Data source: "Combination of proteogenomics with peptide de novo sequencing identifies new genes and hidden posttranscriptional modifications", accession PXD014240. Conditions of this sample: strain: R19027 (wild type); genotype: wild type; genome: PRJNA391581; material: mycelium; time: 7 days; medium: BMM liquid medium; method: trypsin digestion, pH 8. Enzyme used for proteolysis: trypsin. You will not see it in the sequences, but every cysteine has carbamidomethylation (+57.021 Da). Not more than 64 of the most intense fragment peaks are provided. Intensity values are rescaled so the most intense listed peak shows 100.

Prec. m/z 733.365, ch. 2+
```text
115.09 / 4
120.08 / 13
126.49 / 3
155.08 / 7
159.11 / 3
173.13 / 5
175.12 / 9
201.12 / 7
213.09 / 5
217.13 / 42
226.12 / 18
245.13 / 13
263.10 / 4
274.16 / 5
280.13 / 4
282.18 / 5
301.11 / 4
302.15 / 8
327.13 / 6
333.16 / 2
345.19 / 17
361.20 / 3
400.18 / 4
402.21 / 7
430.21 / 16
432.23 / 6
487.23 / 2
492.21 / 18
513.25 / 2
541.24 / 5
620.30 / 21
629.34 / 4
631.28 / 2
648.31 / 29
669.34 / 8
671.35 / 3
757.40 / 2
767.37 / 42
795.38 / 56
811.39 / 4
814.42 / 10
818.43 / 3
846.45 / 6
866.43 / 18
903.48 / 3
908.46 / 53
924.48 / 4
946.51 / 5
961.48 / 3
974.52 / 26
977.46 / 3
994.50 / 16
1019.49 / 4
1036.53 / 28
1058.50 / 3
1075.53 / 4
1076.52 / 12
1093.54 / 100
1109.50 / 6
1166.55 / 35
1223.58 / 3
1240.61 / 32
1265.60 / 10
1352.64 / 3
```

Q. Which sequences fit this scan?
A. LSVGDQVFGMAWR 99%

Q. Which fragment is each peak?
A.
- 767.37: y6
- 1166.55: y10
- 620.30: y5
- 866.43: y7
- 994.50: y8
- 120.08: imm. F
- 1265.60: y11
- 175.12: y1
- 201.12: b2
- 846.45: b8
- 1109.50: y9
- 432.23: y3
- 282.18: b3-H2O
- 173.13: a2
- 301.11: GDQ internal
- 400.18: VGDQ internal
- 1352.64: y12
- 977.46: y8-NH3
- 361.20: y2

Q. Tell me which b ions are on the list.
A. b2 and b8.

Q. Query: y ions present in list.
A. y1, y2, y3, y5, y6, y7, y8, y9, y10, y11 and y12.